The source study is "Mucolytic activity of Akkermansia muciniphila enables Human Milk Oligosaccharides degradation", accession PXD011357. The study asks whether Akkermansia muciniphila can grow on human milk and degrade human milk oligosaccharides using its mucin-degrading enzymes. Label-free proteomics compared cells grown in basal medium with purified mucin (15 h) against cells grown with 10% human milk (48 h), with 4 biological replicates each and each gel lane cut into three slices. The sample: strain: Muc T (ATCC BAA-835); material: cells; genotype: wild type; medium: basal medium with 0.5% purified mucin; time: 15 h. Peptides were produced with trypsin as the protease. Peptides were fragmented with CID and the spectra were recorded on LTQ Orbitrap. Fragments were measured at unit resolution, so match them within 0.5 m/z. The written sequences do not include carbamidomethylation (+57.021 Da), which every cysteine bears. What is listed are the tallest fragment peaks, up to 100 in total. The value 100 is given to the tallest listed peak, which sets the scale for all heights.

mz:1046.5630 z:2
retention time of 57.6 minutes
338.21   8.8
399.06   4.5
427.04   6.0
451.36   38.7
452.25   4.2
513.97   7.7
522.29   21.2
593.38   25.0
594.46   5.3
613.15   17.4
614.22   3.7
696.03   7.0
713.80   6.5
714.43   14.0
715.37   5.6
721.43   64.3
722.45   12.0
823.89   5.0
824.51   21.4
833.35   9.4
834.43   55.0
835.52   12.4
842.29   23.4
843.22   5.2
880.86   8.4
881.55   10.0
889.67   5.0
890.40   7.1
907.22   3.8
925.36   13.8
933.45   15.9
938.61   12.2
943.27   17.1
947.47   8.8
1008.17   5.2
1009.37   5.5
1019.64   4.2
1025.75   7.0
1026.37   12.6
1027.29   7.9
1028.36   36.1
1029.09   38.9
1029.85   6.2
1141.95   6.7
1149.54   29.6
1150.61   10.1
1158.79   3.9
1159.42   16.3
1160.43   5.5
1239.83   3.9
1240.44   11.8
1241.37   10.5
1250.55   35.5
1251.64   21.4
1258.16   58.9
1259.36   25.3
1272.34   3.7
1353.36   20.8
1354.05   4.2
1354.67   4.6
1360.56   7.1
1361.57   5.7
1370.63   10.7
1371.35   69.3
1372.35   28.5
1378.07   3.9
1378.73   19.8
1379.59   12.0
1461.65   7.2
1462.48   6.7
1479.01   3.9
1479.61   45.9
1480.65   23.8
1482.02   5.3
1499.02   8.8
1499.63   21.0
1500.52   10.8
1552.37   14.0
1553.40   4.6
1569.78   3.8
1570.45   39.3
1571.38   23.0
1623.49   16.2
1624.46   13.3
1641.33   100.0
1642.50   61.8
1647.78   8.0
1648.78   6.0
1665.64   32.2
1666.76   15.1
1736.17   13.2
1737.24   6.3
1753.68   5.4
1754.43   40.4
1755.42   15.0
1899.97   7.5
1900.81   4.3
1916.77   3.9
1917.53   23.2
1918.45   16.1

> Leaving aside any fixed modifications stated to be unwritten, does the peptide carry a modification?
Negative.

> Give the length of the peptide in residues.
Number of residues: 18.

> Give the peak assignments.
338.21: y2 +YR, 451.36: y3 +L, 522.29: y4 +A, 593.38: y5 +A, 721.43: y6 +Q, 834.43: y7 +I, 933.45: y8 +V, 1149.54: y10 +TD, 1250.55: y11 +T, 1378.73: y12 +Q, 1479.61: y13 +T, 1665.64: y14 +W, 833.35: y14(2+), 947.47: y16(2+) +DI, 427.04: b4, 613.15: b5 +W, 714.43: b6 +T, 842.29: b7 +Q, 943.27: b8 +T, 1159.42: b10 +TD, 1371.35: b12 +VI, 1499.63: b13 +Q, 1570.45: b14 +A, 1360.56: y12-H2O, 1461.65: y13-H2O, 1647.78: y14-H2O, 880.86: y15-H2O(2+), 925.36: b8-H2O, 1026.37: b9-H2O, 1240.44: b11-H2O, 1354.67: b12-NH3, 1899.97: b17-H2O, 399.06: a4, 824.51: y14-H2O(2+) or b7-H2O, 452.25: y3+i, 594.46: y5+i, 614.22: b5+i, 715.37: b6+i, 722.45: y6+i, 835.52: y7+i, 843.22: b7+i, 1150.61: y10+i, 1160.43: b10+i, 1241.37: b11-H2O+i, 1251.64: y11+i, 1372.35: b12+i, 1379.59: y12+i, 1462.48: y13-H2O+i, 1480.65: y13+i, 1500.52: b13+i, 1571.38: b14+i, 1666.76: y14+i

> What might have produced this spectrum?
VVDIWTQTTDVIQAALYR
Chance of being right: 99%

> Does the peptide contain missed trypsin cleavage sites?
No.

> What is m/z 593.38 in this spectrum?
The signal at m/z 593.38 corresponds to y5, namely the last 5 residues (AALYR), charge 1+.

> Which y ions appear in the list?
y2, y3, y4, y5, y6, y7, y8, y10, y11, y12, y13, y14 and y16.

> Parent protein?
DNA-directed RNA polymerase subunit beta' (rpoC, B2UQY1), residues 693 to 710.